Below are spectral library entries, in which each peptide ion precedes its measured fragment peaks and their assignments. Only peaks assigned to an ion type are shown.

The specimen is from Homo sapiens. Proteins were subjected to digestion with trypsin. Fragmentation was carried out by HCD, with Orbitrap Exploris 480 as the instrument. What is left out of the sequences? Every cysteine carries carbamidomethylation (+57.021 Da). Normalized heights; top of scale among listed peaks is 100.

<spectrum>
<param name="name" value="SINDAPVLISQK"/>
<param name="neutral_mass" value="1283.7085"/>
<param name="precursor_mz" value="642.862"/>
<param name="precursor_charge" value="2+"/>
<mz>129.1022 130.0862 147.1128 169.1336 173.1284 197.1287 200.1396 201.1233 216.0980 228.1344 230.0771 301.1141 310.2123 315.1662 362.2033 392.7498 423.2967 430.1935 473.2359 475.2870 483.2194 501.2290 588.3709 687.4374 784.4921 855.5290 970.5563 1066.5870 1067.5723 1084.5990</mz>
<height>8 5 10 2 100 3 2 27 3 3 17 16 7 5 25 7 4 7 3 10 3 3 10 2 75 23 16 3 3 49</height>
<annotation>"y1-H2O" "y1-NH3" "y1" "internal-PV-CO" "a2" "internal-PV" "internal-IN-CO" "b2" "internal-SQ" "internal-IN" "internal-ND" "internal-NDA" "internal-PVL" "b3" "y3" "y7(2+)" "internal-PVLI" "b4" "a5" "y4" "b5-H2O" "b5" "y5" "y6" "y7" "y8" "y9" "y10-H2O" "y10-NH3" "y10"</annotation>
</spectrum>
Match probability: 99%